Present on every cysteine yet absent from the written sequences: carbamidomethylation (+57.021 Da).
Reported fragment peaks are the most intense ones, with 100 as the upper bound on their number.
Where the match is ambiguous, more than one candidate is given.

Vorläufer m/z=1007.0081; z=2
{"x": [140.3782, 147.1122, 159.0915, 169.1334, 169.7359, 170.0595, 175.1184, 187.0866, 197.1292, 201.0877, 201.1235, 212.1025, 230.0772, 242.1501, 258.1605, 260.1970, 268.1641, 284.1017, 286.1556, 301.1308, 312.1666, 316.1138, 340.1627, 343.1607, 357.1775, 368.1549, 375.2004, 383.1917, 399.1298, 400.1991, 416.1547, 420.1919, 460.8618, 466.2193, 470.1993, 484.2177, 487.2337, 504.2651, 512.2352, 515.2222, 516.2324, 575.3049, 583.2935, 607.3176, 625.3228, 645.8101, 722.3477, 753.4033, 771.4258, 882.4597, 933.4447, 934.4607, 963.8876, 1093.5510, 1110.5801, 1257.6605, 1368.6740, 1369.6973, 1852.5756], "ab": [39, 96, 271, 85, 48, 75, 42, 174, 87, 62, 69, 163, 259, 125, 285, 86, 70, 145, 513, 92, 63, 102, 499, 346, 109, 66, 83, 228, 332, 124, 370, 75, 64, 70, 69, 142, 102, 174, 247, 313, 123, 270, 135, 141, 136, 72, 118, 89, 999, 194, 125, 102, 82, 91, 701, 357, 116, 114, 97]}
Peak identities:
771.43 y7
1110.58 y10
286.16 b2
340.16 int PNQ
416.15 int WND
1257.66 y11
343.16 int NDI
515.22 b4
258.16 a2
159.09 immonium W
575.30 y5
230.08 int ND
512.24 int PVADE
383.19 int PVAD
882.46 y8-NH3
504.27 y4
212.10 int PN
607.32 int PNQPVA
625.32 int PVADEL
242.15 int IQ
400.20 b3
1368.67 y12-NH3
357.18 int DIQ
316.11 int ADE
487.23 a4
147.11 y1
301.13 int WN
1093.55 y10-NH3
197.13 int PV
260.20 y2
169.13 int PV-CO
268.16 int PVA
Matches:
1. VWNDIQFPNQPVADELK (very high)
Modifications: none; Calculated monoisotopic mass: 2012.0003 Da; Error: +0.6 ppm; Bond coverage: 10 of 16; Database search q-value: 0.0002; Observed mass: 2012.002 Da; Specificity: one end was not made by the enzyme; Stretches of unproven order: V1-W2, I5-Q6, P8-Q10, P11-V12, D14-E15

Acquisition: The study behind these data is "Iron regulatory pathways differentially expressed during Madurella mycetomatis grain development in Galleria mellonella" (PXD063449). The analysed material came from Madurella mycetomatis. Proteins were proteolysed with trypsin. Mass spectrometer: Q Exactive. Fragmentation method: HCD.